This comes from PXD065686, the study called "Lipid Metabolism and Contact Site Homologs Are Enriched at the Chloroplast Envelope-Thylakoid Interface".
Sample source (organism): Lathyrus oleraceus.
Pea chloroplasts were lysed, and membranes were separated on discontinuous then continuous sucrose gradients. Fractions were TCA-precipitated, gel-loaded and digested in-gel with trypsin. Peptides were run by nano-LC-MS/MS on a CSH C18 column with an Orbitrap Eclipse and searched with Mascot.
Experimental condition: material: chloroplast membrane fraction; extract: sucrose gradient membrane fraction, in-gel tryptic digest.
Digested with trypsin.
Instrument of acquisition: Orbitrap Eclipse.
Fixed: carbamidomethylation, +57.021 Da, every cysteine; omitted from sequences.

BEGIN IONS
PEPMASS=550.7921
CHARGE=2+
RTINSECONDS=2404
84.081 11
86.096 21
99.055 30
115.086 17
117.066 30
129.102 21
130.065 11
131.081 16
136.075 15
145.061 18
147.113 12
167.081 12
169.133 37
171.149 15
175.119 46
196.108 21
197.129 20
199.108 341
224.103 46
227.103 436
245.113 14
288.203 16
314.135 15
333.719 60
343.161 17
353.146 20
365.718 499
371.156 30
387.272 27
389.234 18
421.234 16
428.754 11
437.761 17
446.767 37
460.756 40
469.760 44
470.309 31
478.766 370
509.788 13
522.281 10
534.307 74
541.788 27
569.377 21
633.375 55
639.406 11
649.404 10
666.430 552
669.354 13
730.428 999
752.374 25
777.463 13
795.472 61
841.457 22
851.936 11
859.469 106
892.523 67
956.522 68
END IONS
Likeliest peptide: GSPEPVM(+15.99)VLR
ID confidence: 99%
Modified residues: oxidation on M7; Theoretical neutral mass: 1099.5696 Da; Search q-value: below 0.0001; Protein match: Chlorophyll a-b binding protein, chloroplastic (KIW84_013739, A0A9D5BL80); Protein's organism: Pisum sativum
Peaks accounted for: 86.096 -> imm(L/I); 117.066 -> a2; 145.061 -> b2; 169.133 -> int. PV-CO; 175.119 -> y1; 197.129 -> int. PV; 199.108 -> int. PE-CO; 224.103 -> b3-H2O; 227.103 -> int. PE; 288.203 -> y2; 314.135 -> int. SPE; 333.719 -> y6-CH4SO^2+; 343.161 -> a4; 353.146 -> b4-H2O; 365.718 -> y6^2+; 371.156 -> b4; 387.272 -> y3; 421.234 -> y7-H2O^2+; 446.767 -> y8-CH4SO^2+; 469.760 -> y8-H2O^2+; 470.309 -> y4-CH4SO; 478.766 -> y8^2+; 522.281 -> y9^2+; 534.307 -> y4; 541.788 -> prec-H2O^2+; 569.377 -> y5-CH4SO; 633.375 -> y5; 666.430 -> y6-CH4SO; 730.428 -> y6; 795.472 -> y7-CH4SO; 841.457 -> y7-H2O; 859.469 -> y7; 892.523 -> y8-CH4SO; 956.522 -> y8